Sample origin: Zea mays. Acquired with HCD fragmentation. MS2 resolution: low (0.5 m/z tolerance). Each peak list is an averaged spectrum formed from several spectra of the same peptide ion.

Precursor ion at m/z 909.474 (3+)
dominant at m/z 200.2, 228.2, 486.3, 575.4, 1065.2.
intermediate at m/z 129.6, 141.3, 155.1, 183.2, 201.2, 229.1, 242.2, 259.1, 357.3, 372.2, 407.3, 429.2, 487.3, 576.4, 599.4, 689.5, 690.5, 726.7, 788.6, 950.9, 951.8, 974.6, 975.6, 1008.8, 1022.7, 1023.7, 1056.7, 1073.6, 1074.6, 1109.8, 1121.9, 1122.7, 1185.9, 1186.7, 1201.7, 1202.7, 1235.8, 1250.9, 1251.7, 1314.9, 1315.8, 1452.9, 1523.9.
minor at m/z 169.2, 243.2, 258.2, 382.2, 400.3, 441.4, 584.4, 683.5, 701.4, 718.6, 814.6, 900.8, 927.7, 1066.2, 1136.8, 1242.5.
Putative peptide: NIEEIIDTYLAHLQVSVVNPAMEK, 99%
Modifications: none
Elemental formula: C121H196N30O39S
Fragment annotation: 200.2 (a2), 228.2 (b2), 357.3 (b3), 407.3 (y3), 486.3 (b4), 487.3 (b4+i), 575.4 (y5), 576.4 (y5+i), 599.4 (b5), 689.5 (y6), 726.7 (y13^2), 788.6 (y7), 950.9 (y17^2), 974.6 (y9), 975.6 (y9+i), 1056.7 (y10-17), 1073.6 (y10), 1074.6 (y10+i), 1185.9 (y21^2), 1201.7 (y11), 1314.9 (y12)